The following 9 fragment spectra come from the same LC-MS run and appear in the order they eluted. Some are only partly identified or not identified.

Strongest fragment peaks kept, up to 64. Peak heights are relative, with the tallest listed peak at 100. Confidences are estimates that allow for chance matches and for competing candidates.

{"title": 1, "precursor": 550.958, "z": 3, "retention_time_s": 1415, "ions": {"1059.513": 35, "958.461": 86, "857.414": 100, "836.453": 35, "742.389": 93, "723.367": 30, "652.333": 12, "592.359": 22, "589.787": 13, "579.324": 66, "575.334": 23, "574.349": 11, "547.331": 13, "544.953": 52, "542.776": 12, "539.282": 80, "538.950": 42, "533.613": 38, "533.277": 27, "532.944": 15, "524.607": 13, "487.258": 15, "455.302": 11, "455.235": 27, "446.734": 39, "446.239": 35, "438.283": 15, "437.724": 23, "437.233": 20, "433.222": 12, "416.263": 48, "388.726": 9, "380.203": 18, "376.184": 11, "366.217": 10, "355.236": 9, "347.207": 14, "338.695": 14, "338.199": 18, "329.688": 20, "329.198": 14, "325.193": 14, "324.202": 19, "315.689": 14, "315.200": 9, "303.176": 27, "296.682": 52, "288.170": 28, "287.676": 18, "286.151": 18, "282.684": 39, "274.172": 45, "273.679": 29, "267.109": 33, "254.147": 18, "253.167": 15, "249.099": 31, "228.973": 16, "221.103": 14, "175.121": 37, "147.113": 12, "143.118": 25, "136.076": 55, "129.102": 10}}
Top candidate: QK[Methyl]LAHTTDYYIQR, probability 85%
PTMs: methylation on K2 | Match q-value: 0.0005
Fragment annotation:
- 175.121: y(1)
- 303.176: y(2)
- 416.263: y(3)
- 579.324: y(4)
- 742.389: y(5)
- 857.414: y(6)
- 958.461: y(7)
- 1059.513: y(8)
- 455.302: b(4)
- 592.359: b(5)
- 296.682: b(5) 2+
- 347.207: b(6) 2+
- 286.151: y(2)-NH3
- 589.787: y(9)-H2O 2+
- 253.167: b(2)-H2O
- 254.147: b(2)-NH3
- 574.349: b(5)-H2O
- 575.334: b(5)-NH3
- 287.676: b(5)-H2O 2+
- 288.170: b(5)-NH3 2+
- 338.199: b(6)-H2O 2+
- 338.695: b(6)-NH3 2+
- 388.726: b(7)-H2O 2+
- 446.239: b(8)-H2O 2+
- 446.734: b(8)-NH3 2+
- 544.953: parent-H2O 3+
- 136.076: Imm-Y

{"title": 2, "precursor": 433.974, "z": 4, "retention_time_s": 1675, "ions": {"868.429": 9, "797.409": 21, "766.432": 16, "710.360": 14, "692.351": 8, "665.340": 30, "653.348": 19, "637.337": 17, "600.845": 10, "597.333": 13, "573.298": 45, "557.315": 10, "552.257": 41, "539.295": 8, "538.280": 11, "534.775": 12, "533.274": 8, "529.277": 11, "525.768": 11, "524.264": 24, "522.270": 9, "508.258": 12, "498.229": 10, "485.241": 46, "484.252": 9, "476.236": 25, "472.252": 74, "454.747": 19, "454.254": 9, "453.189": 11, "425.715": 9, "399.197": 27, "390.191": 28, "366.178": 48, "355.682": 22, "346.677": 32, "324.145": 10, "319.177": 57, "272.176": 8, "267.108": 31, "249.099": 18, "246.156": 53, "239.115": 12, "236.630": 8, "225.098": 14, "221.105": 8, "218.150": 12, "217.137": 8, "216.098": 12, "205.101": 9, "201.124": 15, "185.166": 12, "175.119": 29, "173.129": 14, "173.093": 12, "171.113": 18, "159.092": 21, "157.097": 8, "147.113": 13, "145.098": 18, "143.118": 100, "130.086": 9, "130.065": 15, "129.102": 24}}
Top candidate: none found

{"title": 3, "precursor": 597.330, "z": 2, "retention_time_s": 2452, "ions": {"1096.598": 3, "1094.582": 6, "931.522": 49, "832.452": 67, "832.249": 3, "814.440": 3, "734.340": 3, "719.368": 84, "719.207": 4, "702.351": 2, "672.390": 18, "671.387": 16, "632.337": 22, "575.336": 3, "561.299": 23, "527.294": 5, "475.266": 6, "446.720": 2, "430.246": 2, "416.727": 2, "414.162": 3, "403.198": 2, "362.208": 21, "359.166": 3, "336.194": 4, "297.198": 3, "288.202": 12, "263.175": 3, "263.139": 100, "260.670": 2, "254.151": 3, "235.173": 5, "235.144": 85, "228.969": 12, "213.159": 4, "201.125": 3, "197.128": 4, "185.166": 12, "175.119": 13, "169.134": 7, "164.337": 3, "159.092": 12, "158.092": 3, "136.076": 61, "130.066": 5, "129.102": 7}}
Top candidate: unassigned

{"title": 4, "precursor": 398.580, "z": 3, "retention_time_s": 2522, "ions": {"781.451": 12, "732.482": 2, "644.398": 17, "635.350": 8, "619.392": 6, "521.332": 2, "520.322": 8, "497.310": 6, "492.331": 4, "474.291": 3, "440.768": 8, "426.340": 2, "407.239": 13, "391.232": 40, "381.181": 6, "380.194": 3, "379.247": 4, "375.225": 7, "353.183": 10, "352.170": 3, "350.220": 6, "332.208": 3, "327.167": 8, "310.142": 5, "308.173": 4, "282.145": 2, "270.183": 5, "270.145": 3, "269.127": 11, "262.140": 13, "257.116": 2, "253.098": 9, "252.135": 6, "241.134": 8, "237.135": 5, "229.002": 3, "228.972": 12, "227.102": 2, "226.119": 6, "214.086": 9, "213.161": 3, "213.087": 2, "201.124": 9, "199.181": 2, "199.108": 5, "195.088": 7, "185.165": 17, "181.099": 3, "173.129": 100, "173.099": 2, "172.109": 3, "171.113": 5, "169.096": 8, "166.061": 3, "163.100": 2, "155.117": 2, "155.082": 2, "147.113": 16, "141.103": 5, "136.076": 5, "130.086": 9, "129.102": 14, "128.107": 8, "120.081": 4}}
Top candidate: SILVHGLVLDK, probability 99%
PTMs: none | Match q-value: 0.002
Fragment annotation:
- 147.113: y(1)
- 262.140: y(2)
- 375.225: y(3)
- 474.291: y(4)
- 644.398: y(6)
- 781.451: y(7)
- 391.232: y(7) 2+
- 440.768: y(8) 2+
- 497.310: y(9) 2+
- 201.124: b(2)
- 129.102: y(1)-H2O
- 130.086: y(1)-NH3
- 173.129: a(2)
- 171.113: int. GL
- 185.165: int. LV-CO
- 195.088: int. HG
- 213.161: int. LV
- 237.135: int. VH
- 270.183: int. GLV
- 308.173: int. HGL
- 350.220: int. LVH
- 407.239: int. LVHG

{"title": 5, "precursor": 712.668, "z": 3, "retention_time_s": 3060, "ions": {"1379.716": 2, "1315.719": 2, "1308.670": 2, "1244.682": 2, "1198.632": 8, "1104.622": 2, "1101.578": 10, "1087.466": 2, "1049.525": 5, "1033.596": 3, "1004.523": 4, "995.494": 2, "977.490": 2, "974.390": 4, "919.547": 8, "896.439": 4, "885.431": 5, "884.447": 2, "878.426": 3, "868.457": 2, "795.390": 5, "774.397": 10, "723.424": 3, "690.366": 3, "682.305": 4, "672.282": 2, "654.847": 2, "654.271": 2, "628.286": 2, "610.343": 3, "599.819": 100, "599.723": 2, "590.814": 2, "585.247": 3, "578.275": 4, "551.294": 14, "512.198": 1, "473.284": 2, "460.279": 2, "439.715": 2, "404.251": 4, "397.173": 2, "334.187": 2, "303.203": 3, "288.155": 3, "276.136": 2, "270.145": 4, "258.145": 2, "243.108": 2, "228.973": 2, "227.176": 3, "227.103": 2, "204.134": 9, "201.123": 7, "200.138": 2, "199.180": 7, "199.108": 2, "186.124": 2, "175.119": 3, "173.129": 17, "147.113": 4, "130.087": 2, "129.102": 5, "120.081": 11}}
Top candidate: PETQESMGNIFQPVHYMK, probability 90%
PTMs: none | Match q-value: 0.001
Fragment annotation:
- 147.113: y(1)
- 578.275: y(4)
- 774.397: y(6)
- 1049.525: y(8)
- 227.103: b(2)
- 585.247: b(5)
- 672.282: b(6)
- 974.390: b(9)
- 1087.466: b(10)
- 129.102: y(1)-H2O
- 130.087: y(1)-NH3
- 885.431: y(7)-NH3
- 654.271: b(6)-H2O
- 199.108: a(2)
- 120.081: Imm-F

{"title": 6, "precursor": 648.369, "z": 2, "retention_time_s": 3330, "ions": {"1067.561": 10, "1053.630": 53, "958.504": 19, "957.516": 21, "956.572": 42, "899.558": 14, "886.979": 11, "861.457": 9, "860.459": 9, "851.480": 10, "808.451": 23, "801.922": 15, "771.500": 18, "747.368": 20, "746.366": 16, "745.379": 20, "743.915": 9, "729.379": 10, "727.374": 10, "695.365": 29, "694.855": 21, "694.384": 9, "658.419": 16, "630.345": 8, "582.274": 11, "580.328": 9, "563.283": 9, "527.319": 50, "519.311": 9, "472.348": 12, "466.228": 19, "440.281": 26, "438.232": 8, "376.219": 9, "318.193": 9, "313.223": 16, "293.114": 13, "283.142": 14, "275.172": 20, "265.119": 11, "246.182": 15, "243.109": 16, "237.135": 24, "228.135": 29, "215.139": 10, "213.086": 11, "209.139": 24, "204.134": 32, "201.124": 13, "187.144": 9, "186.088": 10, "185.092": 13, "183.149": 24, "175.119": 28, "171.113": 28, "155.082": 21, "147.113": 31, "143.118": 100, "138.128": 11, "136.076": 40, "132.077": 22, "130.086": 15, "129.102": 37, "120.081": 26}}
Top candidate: GGQPGGALADLIVK, probability 99%
PTMs: none | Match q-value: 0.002
Fragment annotation:
- 147.113: y(1)
- 246.182: y(2)
- 472.348: y(4)
- 658.419: y(6)
- 771.500: y(7)
- 899.558: y(9)
- 956.572: y(10)
- 1053.630: y(11)
- 527.319: y(11) 2+
- 243.109: b(3)
- 129.102: y(1)-H2O
- 130.086: y(1)-NH3
- 186.088: int. GGA
- 283.142: int. GQP

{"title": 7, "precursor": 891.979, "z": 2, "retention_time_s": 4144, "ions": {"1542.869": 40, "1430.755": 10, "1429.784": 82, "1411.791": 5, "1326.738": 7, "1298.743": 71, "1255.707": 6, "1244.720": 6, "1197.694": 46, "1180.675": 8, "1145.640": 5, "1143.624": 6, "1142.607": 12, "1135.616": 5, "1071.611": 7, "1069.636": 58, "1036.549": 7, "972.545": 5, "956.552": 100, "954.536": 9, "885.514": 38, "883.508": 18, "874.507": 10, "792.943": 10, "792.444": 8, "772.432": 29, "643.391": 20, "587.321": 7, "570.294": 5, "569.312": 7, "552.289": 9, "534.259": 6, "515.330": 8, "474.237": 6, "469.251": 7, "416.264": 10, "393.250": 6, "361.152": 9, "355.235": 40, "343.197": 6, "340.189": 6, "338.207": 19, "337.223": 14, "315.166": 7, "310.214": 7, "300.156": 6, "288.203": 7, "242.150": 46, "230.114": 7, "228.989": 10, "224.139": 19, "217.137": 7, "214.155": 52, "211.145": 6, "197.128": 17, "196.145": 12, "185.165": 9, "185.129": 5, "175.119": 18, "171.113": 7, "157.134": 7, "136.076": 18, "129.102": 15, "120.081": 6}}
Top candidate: ALDYAIVSSTLNVM[Oxidation]IR via the M+1 peak, probability 60%
Fragment annotation:
- 175.119: y(1)
- 288.203: y(2)
- 1036.549: y(9)
- 1135.616: y(10)
- 185.129: b(2)
- 300.156: b(3)
- 534.259: b(5)
- 885.514: y(8)-CH4SO
- 972.545: y(9)-CH4SO
- 1071.611: y(10)-CH4SO
- 1430.755: b(14)-CH4SO
- 157.134: a(2)
- 136.076: Imm-Y

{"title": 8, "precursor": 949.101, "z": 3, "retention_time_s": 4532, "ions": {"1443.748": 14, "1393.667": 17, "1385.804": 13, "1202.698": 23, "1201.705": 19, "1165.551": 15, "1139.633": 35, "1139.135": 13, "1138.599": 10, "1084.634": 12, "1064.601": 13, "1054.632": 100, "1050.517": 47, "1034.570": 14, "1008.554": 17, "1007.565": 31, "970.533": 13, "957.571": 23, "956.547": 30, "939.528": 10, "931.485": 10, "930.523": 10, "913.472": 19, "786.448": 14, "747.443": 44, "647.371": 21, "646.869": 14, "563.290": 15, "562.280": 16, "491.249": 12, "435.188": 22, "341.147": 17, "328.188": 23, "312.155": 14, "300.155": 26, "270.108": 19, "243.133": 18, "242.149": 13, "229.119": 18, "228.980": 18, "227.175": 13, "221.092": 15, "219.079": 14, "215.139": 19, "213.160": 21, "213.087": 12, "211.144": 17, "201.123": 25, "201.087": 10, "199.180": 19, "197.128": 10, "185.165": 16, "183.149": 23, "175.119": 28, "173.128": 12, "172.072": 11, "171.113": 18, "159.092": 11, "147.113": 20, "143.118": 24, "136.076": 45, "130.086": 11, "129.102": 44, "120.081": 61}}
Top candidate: AVAEM[Oxidation]GEEDGFVTVDIDPMSYFHLR via the M+1 peak, probability 80%
Fragment annotation:
- 175.119: y(1)
- 1050.517: y(8)
- 1165.551: y(9)
- 1393.667: y(11)
- 171.113: b(2)
- 242.149: b(3)
- 143.118: a(2)
- 300.155: int. VAE
- 328.188: int. VDI
- 120.081: Imm-F
- 136.076: Imm-Y

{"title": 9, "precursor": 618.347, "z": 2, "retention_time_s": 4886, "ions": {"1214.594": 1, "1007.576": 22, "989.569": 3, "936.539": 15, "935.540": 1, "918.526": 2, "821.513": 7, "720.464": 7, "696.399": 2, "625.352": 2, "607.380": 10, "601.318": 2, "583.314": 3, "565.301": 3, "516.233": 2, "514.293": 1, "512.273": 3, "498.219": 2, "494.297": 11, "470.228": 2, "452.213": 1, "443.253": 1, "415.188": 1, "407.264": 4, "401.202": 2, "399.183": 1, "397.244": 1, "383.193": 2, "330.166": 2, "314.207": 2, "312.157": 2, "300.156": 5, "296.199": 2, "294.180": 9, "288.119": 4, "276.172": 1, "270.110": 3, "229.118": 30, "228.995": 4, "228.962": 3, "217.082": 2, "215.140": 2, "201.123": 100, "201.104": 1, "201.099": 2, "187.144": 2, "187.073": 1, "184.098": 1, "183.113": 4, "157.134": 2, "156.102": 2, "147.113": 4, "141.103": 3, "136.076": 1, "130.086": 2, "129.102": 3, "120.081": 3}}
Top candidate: DLAN[Deamidated]TILSLFK, probability 99%
PTMs: deamidation on N4 | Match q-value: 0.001
Fragment annotation:
- 147.113: y(1)
- 294.180: y(2)
- 407.264: y(3)
- 494.297: y(4)
- 607.380: y(5)
- 720.464: y(6)
- 821.513: y(7)
- 936.539: y(8)
- 1007.576: y(9)
- 229.118: b(2)
- 300.156: b(3)
- 415.188: b(4)
- 516.233: b(5)
- 129.102: y(1)-H2O
- 130.086: y(1)-NH3
- 276.172: y(2)-H2O
- 918.526: y(8)-H2O
- 989.569: y(9)-H2O
- 498.219: b(5)-H2O
- 201.123: a(2)
- 187.073: int. AN[Deamidated]
- 187.144: int. TI-CO
- 215.140: int. TI
- 217.082: int. N[Deamidated]T
- 270.110: int. AN[Deamidated]T-H2O
- 288.119: int. AN[Deamidated]T
- 296.199: int. ILS-H2O
- 312.157: int. N[Deamidated]TI-H2O
- 314.207: int. ILS
- 330.166: int. N[Deamidated]TI
- 401.202: int. LAN[Deamidated]T
- 443.253: int. N[Deamidated]TIL
- 120.081: Imm-F

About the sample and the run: Experimental condition: organism: Metallosphaera javensis; material: whole cells; treatment: none (host monoculture). Proteolysis: trypsin. Run on Orbitrap Exploris 480, fragmented with HCD.